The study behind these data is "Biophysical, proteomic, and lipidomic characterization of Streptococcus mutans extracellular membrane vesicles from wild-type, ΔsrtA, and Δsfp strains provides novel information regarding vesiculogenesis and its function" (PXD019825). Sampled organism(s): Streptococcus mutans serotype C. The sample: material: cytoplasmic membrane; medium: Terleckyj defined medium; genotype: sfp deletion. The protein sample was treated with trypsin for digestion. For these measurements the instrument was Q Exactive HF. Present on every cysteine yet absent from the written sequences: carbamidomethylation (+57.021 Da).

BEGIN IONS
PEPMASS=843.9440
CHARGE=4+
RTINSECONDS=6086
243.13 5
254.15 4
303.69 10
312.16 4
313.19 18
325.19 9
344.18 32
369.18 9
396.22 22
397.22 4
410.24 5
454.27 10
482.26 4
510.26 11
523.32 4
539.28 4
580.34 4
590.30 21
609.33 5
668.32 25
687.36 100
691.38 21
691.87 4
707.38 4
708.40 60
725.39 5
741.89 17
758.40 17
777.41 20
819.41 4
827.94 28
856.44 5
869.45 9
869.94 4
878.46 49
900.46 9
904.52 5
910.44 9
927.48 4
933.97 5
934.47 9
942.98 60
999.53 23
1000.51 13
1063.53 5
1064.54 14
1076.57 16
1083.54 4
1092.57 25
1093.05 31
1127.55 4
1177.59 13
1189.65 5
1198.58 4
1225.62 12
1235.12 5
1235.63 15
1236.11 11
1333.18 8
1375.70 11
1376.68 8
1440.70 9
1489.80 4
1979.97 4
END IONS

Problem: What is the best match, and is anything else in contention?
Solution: VVNPLGQPVDGLGEIETTATRPVEAAAPGVMQR
Certainty: 99%

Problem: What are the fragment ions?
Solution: 590.30 -> y5 | 687.36 -> y6 | 344.18 -> y6++ | 758.40 -> y7 | 900.46 -> y9 | 1225.62 -> y12 | 691.38 -> y13++ | 741.89 -> y14++ | 777.41 -> y15++ | 827.94 -> y16++ | 878.46 -> y17++ | 942.98 -> y18++ | 999.53 -> y19++ | 1092.57 -> y21++ | 1235.12 -> y24++ | 1333.18 -> y26++ | 313.19 -> b3 | 410.24 -> b4 | 523.32 -> b5 | 580.34 -> b6 | 708.40 -> b7 | 904.52 -> b9 | 1076.57 -> b11 | 1189.65 -> b12 | 1375.70 -> b14 | 819.41 -> y16-NH3++ | 869.45 -> y17-H2O++ | 869.94 -> y17-NH3++ | 933.97 -> y18-H2O++ | 934.47 -> y18-NH3++ | 1083.54 -> y21-H2O++ | 243.13 -> internal EI | 254.15 -> internal PGV | 312.16 -> internal PVD | 325.19 -> internal NPL | 369.18 -> internal PVDG | 396.22 -> internal PLGQ | 539.28 -> internal PVDGLG

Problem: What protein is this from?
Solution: ATP synthase subunit alpha (atpA, P95787), residues 107 to 139.

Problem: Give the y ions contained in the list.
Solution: y5, y6, y7, y9, y12, y13, y14, y15, y16, y17, y18, y19, y21, y24 and y26.

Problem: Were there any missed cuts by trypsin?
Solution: No site was missed.

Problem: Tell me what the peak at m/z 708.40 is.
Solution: m/z 708.40 is labelled b7, which refers to the first 7 residues (VVNPLGQ), charge 1+.